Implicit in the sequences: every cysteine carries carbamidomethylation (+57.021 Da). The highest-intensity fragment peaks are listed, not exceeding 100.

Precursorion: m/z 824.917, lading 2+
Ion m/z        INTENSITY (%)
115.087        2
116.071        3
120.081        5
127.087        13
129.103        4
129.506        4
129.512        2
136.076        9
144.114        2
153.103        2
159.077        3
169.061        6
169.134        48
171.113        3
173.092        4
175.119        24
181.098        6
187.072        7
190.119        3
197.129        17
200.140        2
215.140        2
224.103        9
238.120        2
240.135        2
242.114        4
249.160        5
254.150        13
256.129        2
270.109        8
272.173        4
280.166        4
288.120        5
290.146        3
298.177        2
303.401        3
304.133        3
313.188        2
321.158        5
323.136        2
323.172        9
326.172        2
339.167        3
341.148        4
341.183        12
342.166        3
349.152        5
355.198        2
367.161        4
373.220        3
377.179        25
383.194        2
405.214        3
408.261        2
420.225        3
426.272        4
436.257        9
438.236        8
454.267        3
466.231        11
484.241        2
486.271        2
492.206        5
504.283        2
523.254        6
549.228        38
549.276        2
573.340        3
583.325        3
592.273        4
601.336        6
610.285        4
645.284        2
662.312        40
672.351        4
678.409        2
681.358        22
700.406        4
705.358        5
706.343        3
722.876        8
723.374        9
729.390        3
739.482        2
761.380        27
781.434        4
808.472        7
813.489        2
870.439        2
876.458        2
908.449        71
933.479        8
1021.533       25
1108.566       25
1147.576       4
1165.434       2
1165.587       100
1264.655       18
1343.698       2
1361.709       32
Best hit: EGTPVGSIFVIGDSDR 99%
PTMs: none | Molecular formula: C71H113N19O26 | Theoretical neutral mass: 1647.8104 Da | Bond coverage: 14 of 15 | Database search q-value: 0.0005 | Precursor neutral mass: 1647.819 Da | Residues the ladder does not order: E1-G2
Matched peaks: 120.081: Imm-F, 159.077: a2, 169.061: b2-H2O, 169.134: internal PV-CO, 171.113: internal IG, 175.119: y1, 187.072: b2, 197.129: internal PV, 238.120: internal GTP-H2O, 254.150: internal PVG, 256.129: internal GTP, 270.109: b3-H2O, 280.166: internal TPV-H2O, 288.120: b3, 290.146: y2, 298.177: internal TPV, 341.183: internal PVGS, 355.198: internal GTPV, 367.161: b4-H2O, 377.179: y3, 405.214: internal GSIF, 454.267: internal PVGSI, 466.231: b5-H2O, 484.241: b5, 492.206: y4, 523.254: b6-H2O, 549.228: y5, 601.336: internal PVGSIF, 610.285: b7-H2O, 645.284: y6-NH3, 662.312: y6, 672.351: y13-H2O(2+), 681.358: y13(2+), 722.876: y14-H2O(2+), 723.374: b8-H2O, 761.380: y7, 870.439: b9-H2O, 908.449: y8, 1021.533: y9, 1108.566: y10, 1147.576: y11-H2O, 1165.587: y11, 1264.655: y12, 1343.698: y13-H2O, 1361.709: y13

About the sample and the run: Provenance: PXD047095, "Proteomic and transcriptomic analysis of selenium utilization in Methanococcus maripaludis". Source organism: Methanococcus maripaludis. The digestion used trypsin. Mass spectrometer Q Exactive, fragmentation HCD.